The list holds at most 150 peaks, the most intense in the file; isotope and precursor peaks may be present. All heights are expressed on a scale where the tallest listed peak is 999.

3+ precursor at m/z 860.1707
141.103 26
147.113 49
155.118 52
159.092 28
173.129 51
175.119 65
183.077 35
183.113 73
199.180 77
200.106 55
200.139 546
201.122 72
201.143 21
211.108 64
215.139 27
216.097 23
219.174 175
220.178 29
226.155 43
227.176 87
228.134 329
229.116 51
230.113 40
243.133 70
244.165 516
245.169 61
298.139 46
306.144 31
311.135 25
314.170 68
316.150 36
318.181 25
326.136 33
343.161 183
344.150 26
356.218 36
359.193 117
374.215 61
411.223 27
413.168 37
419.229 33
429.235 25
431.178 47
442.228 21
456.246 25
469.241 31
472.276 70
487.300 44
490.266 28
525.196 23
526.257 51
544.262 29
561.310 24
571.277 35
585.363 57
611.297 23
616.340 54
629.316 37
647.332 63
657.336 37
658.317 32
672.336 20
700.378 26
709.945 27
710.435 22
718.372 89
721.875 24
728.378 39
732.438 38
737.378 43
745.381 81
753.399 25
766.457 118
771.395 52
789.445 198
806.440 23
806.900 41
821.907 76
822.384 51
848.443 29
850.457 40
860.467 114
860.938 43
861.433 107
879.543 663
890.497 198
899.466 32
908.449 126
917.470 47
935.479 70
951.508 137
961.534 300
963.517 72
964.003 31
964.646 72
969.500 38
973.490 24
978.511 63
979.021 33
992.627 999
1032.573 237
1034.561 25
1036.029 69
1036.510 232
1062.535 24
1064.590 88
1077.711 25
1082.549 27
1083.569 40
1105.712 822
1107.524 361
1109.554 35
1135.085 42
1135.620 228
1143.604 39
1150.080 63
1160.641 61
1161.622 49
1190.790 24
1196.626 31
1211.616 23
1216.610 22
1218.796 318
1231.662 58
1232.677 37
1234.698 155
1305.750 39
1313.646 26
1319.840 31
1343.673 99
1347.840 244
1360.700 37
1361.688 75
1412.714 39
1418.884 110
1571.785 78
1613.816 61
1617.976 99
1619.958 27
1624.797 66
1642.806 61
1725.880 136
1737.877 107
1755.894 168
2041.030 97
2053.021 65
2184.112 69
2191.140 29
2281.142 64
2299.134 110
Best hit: GLLRPGTALILLEAQAATGFIIDPK
Confidence: very strong
Calculated mass: 2577.4894 Da; Mass error: +0.3 ppm; Intensity explained: 46%; From protein: Epiplakin (EPPK1, P58107); Protein positions: 633-657; Residues whose order the peaks leave open: G1-A8
Fragment matches: {"147.11": "y1", "244.17": "y2", "359.19": "y3", "472.28": "y4", "585.36": "y5", "732.44": "y6", "789.45": "y7", "890.50": "y8", "961.53": "y9", "1032.57": "y10", "1160.64": "y11", "1231.66": "y12", "616.34": "y12++", "1360.70": "y13", "766.46": "b8", "879.54": "b9", "992.63": "b10", "1105.71": "b11", "1218.80": "b12", "1347.84": "b13", "1418.88": "b14", "709.95": "b14++", "1617.98": "b16", "226.16": "y2-H2O", "1143.60": "y11-NH3", "1343.67": "y13-NH3", "1077.71": "a11", "1319.84": "a13", "199.18": "internal-LL-CO", "215.14": "internal-LE-CO", "227.18": "internal-LL", "230.11": "internal-GTA", "243.13": "internal-LE", "306.14": "internal-TGF", "314.17": "internal-LEA", "318.18": "internal-GFI", "356.22": "internal-LLE", "419.23": "internal-TGFI", "442.23": "internal-LEAQ", "245.17": "y2 isotope"}

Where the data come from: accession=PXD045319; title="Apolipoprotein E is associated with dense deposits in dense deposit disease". The sample was obtained from Homo sapiens. Sample conditions: material: laser-microdissected glomeruli (FFPE kidney biopsy); clinical group: dense deposit disease. Proteins were proteolysed with trypsin.